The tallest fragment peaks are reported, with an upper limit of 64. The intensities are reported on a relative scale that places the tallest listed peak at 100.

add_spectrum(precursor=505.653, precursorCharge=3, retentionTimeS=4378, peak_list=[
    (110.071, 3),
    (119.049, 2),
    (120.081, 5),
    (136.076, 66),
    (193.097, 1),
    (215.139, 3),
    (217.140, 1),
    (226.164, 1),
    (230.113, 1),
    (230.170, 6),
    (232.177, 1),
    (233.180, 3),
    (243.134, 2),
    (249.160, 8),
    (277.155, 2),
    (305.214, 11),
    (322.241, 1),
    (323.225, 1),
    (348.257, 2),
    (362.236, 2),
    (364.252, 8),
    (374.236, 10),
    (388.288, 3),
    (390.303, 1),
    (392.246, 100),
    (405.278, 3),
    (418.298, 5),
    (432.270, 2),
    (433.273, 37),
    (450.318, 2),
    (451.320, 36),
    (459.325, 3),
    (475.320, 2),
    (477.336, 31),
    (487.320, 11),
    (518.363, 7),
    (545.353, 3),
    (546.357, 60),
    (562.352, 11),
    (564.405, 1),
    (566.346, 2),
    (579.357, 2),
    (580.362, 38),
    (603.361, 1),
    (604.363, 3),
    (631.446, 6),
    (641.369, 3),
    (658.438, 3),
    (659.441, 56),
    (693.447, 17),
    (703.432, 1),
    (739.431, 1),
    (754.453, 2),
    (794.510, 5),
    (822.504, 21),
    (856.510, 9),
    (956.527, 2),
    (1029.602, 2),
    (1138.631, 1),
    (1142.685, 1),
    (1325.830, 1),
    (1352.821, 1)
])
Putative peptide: [+304.2071]-QLLYLEK[+304.2071] (confidence 99%)
Modified residues: a TMTpro tag on the N-terminus and a TMTpro tag on K7; Chemical formula: C59[13C]14H121N11[15N]4O18; Monoisotopic mass: 1513.9365 Da; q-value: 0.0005; Observed mass: 1513.937 Da
Fragment annotation: 136.076 (immonium Y), 546.357 (b2), 659.441 (b3), 580.362 (y2), 433.273 (b1), 451.320 (y1), 822.504 (b4), 693.447 (y3), 562.352 (y2-H2O), 305.214 (cleaved tag), 856.510 (y4), 249.160 (int(LY-CO)), 518.363 (a2), 631.446 (a3), 794.510 (a4), 215.139 (int(LE-CO)), 405.278 (a1), 277.155 (int(LY)), 243.134 (int(LE)), 226.164 (y1(2+))

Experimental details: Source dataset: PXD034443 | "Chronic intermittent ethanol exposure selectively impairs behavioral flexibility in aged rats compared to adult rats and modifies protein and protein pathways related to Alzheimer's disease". The sample was sourced from Rattus norvegicus. Sample details: material: hippocampus; time: young adult (8 weeks old at start); tmt mix: ethanol gavage and water gavage rats; fraction: 13. Protease for the digest: trypsin. Spectra were acquired on Q Exactive HF.